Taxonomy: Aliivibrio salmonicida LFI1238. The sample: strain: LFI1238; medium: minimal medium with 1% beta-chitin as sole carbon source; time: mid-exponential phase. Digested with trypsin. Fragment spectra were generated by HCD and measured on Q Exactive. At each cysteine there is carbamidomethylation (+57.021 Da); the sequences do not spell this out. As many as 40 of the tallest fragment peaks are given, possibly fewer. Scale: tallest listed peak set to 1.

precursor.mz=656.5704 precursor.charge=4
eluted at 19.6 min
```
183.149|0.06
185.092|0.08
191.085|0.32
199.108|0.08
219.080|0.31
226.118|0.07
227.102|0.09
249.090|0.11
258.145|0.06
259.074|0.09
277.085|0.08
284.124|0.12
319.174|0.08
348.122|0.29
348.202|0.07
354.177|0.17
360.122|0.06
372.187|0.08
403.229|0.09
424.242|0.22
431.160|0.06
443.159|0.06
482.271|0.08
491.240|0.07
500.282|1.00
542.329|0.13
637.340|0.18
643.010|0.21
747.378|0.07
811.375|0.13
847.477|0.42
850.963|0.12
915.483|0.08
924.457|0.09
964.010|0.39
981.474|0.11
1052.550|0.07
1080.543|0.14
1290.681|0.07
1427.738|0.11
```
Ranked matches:
#1 M(+15.99)AEM(+15.99)TTPENADRLQGVPLHPGAQK [90%]
Modified residues: oxidation on M1 and oxidation on M4
Elemental formula: C109H179N33O38S2
Monoisotopic mass: 2622.2530 Da
Precursor error: -0.2 ppm
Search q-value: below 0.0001
Protein: Immunogenic protein (VSAL_I1229, B6EJP9)
Protein's organism: Aliivibrio salmonicida
Measured neutral mass: 2622.252 Da
Residues whose order the peaks leave open: M1-A2, M4-T6, N9-V16, P17-L18, G21-K24
Explained peaks: 403.229 y4+ | 500.282 y5+ | 637.340 y6+ | 319.174 y6++ | 847.477 y8+ | 424.242 y8++ | 850.963 y16++ | 915.483 y17++ | 964.010 y18++ | 643.010 y18+++ | 219.080 b2+ | 348.122 b3+ | 258.145 y2-NH3+ | 284.124 b3-CH4SO+ | 431.160 b4-CH4SO+ | 191.085 a2+ | 199.108 int. TP | 226.118 int. PGA | 227.102 int. PE | 249.090 int. M(+15.99)T | 259.074 int. EM(+15.99)-H2O | 277.085 int. EM(+15.99) | 348.202 int. PLH | 354.177 int. PGAQ